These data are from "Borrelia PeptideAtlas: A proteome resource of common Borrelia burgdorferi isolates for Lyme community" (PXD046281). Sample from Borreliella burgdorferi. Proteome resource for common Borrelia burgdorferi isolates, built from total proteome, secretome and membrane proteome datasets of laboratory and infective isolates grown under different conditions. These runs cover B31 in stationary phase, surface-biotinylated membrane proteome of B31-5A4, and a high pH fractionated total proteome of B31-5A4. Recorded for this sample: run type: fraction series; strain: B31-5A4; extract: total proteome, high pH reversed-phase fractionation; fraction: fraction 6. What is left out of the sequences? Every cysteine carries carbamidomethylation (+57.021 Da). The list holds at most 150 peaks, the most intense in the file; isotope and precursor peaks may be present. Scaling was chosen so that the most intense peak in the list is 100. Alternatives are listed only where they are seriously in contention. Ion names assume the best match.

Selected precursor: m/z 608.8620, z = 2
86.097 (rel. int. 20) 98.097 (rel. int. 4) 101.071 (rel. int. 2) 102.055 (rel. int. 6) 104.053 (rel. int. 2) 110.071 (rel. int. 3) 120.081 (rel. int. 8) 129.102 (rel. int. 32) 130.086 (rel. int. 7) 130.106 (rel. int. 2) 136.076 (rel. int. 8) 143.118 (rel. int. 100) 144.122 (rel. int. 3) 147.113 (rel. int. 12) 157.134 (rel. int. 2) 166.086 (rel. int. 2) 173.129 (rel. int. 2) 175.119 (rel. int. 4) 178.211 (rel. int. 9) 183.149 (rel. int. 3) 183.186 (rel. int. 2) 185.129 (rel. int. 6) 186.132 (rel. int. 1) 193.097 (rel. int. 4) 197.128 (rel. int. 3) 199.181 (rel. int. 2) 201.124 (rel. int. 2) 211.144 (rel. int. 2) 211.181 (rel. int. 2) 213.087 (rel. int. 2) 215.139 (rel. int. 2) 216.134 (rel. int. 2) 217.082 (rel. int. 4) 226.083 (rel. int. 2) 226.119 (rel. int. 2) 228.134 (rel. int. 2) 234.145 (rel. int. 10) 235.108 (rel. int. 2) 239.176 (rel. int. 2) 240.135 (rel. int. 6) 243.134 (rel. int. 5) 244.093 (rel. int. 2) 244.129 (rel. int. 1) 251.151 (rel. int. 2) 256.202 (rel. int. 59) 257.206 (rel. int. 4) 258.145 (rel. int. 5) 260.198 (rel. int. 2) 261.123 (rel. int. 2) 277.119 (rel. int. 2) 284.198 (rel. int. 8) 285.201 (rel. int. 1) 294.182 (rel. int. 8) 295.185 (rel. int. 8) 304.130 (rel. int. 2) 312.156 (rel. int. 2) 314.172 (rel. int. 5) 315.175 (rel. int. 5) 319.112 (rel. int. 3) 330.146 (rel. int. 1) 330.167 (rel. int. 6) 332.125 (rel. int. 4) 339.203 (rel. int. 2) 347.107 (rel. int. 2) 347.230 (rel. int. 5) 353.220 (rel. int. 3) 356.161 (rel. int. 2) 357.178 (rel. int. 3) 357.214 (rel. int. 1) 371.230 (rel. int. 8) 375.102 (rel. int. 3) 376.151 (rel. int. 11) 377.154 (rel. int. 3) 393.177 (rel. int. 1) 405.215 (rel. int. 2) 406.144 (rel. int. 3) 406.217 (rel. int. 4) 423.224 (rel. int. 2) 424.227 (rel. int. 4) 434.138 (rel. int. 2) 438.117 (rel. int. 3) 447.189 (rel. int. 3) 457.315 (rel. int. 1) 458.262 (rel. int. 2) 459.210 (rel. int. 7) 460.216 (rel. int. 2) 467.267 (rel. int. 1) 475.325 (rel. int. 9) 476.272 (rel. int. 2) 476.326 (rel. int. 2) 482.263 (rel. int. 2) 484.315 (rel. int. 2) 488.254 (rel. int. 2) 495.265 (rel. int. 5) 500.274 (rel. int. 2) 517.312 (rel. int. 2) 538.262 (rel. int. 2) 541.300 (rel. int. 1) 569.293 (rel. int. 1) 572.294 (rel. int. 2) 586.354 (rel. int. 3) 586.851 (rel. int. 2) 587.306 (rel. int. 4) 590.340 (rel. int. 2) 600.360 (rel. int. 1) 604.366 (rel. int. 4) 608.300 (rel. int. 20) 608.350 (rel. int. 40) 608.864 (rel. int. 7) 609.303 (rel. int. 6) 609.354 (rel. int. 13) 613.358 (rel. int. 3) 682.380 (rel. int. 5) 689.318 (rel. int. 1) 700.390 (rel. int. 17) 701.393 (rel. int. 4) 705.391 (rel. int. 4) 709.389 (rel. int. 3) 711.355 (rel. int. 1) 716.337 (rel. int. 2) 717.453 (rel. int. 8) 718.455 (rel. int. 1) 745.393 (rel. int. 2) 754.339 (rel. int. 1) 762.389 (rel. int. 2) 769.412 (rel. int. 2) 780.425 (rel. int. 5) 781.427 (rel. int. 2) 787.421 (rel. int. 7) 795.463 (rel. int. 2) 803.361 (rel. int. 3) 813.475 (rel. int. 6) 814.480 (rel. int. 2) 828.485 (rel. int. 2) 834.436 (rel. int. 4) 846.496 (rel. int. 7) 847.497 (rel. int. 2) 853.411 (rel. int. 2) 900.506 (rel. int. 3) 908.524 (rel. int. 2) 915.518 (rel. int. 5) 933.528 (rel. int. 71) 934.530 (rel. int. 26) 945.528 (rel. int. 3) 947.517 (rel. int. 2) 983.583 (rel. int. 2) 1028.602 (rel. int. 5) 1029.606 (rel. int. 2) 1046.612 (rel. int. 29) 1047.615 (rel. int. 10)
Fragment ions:
717.453 → y_7
846.496 → y_8
933.528 → y_9
467.267 → y_9(2+)
1046.612 → y_10
284.198 → b_2
371.230 → b_3
500.274 → b_4
587.306 → b_5
828.485 → y_8-18
915.518 → y_9-18
458.262 → y_9-18(2+)
1028.602 → y_10-18
353.220 → b_3-18
482.263 → b_4-18
569.293 → b_5-18
143.118 → a_1
256.202 → a_2
608.864 → prec(2+)
157.134 → int(AI-28)
173.129 → int(IS-28)
185.129 → int(AI)
201.124 → int(IS)
216.134 → int(SK)
217.082 → int(SE)
312.156 → int(ISE-18)
330.167 → int(ISE)
86.097 → L/I immonium
102.055 → E immonium
144.122 → a_1 iso1
186.132 → int(AI) iso1
257.206 → a_2 iso1
285.201 → b_2 iso1
718.455 → y_7 iso1
847.497 → y_8 iso1
934.530 → y_9 iso1
1029.606 → y_10-18 iso1
1047.615 → y_10 iso1
Suggested sequence: (+42.01)-KISESSKAIVL, firm, 98%
Chemical formula: C54H97N13O18; Monoisotopic mass: 1215.7075 Da; Mass error: +1.6 ppm; Cleavages seen: 5 of 10